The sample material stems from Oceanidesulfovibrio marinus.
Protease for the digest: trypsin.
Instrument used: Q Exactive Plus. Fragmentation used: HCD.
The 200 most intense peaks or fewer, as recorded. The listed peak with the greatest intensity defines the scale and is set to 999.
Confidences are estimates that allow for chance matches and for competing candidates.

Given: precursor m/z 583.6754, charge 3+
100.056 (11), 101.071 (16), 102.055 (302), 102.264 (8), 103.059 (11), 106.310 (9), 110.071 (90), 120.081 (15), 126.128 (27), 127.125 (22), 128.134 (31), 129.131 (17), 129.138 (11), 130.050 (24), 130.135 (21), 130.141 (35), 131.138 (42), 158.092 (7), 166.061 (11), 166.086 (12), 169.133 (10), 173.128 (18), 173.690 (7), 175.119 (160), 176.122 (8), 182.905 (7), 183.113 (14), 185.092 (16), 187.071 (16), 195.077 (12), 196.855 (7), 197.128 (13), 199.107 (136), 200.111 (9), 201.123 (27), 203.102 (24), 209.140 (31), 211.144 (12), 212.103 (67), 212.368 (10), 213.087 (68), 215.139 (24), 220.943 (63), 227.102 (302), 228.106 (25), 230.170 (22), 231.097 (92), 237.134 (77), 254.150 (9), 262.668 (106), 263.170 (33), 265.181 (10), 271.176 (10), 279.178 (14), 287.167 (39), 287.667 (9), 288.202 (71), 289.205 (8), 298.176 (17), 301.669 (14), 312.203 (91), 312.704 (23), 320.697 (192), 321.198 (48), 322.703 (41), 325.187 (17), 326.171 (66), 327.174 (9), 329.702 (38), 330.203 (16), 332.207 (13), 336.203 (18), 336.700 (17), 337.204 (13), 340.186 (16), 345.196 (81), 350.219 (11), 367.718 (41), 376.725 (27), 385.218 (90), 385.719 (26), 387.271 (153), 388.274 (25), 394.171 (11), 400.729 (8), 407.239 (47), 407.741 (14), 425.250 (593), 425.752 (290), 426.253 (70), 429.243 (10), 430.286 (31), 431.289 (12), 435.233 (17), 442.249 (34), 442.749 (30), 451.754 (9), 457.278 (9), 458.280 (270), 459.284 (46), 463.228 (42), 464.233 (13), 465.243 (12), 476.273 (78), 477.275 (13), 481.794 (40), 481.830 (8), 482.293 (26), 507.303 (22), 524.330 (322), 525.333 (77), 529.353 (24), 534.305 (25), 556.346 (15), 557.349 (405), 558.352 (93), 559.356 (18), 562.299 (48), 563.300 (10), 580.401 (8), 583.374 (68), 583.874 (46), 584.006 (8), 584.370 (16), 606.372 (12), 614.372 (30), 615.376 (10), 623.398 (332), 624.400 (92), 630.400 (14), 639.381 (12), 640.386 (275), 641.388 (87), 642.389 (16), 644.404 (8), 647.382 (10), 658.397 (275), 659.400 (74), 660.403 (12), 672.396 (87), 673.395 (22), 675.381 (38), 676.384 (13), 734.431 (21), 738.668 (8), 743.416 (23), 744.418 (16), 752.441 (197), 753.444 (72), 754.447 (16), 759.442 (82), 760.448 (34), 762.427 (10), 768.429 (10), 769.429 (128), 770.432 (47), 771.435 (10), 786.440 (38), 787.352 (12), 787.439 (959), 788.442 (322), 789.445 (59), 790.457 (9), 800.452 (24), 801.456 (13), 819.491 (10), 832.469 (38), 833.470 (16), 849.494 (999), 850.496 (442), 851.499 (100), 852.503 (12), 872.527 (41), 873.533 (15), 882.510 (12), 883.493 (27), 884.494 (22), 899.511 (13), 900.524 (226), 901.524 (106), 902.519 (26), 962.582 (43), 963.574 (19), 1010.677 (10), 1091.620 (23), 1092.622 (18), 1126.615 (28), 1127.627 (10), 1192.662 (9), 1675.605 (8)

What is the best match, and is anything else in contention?
(tmt)-DLVTELPEVHVLR - firm

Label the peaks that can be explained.
102.055 E immonium, 103.059 E immonium isotope, 110.071 H immonium, 126.128 reporter, 127.125 reporter, 128.134 reporter, 129.131 reporter, 129.138 reporter, 130.135 reporter, 130.141 reporter, 131.138 reporter, 158.092 y1-NH3, 173.128 internal VT-CO, 175.119 y1, 176.122 y1 isotope, 183.113 internal VT-H2O, 199.107 internal PE-CO, 200.111 internal PE-CO isotope, 201.123 internal VT, 203.102 internal TE-CO, 209.140 internal VH-CO, 211.144 internal LP, 213.087 internal TE-H2O, 227.102 internal PE, 228.106 internal PE isotope, 230.170 intact tag, 231.097 internal TE, 237.134 internal VH, 262.668 y4++, 263.170 y4++ isotope, 271.176 y2-NH3, 288.202 y2, 289.205 y2 isotope, 312.203 y5++, 312.704 y5++ isotope, 326.171 internal PEV, 327.174 internal PEV isotope, 336.203 internal VHV, 340.186 internal ELP, 345.196 b1, 350.219 internal HVL, 367.718 y6-H2O++, 376.725 y6++, 387.271 y3, 388.274 y3 isotope, 425.250 y7++, 425.752 y7++ isotope, 426.253 y7++ 2nd isotope, 430.286 a2, 431.289 a2 isotope, 458.280 b2, 459.284 b2 isotope, 463.228 internal PEVH, 464.233 internal PEVH isotope, 465.243 internal EVHV, 481.794 y8++, 482.293 y8++ isotope, 507.303 y4-NH3, 524.330 y4, 525.333 y4 isotope, 529.353 a3, 557.349 b3, 558.352 b3 isotope, 559.356 b3 2nd isotope, 562.299 internal PEVHV, 563.300 internal PEVHV isotope, 606.372 y5-NH3, 623.398 y5, 624.400 y5 isotope, 630.400 a4, 640.386 b4-H2O, 641.388 b4-H2O isotope, 642.389 b4-H2O 2nd isotope, 658.397 b4, 659.400 b4 isotope, 660.403 b4 2nd isotope, 675.381 internal PEVHVL, 676.384 internal PEVHVL isotope, 734.431 y6-H2O, 752.441 y6, 753.444 y6 isotope, 754.447 y6 2nd isotope, 759.442 a5, 760.448 a5 isotope, 769.429 b5-H2O, 770.432 b5-H2O isotope, 771.435 b5-H2O 2nd isotope, 787.439 b5, 788.442 b5 isotope, 789.445 b5 2nd isotope, 832.469 y7-NH3, 833.470 y7-NH3 isotope, 849.494 y7, 850.496 y7 isotope, 851.499 y7 2nd isotope, 852.503 y7 3rd isotope, 872.527 a6, 873.533 a6 isotope, 882.510 b6-H2O, 900.524 b6, 901.524 b6 isotope, 962.582 y8, 1091.620 y9, 1092.622 y9 isotope, 1126.615 b8, 1127.627 b8 isotope, 1192.662 y10

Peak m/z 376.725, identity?
The peak at m/z 376.725 belongs to y6++, i.e. the last 6 residues (EVHVLR), charge 2+.

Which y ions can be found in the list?
y1, y2, y3, y4, y5, y6, y7, y8, y9 and y10.

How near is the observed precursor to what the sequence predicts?
From the calculated m/z, 583.6751, an error of +0.5 ppm follows.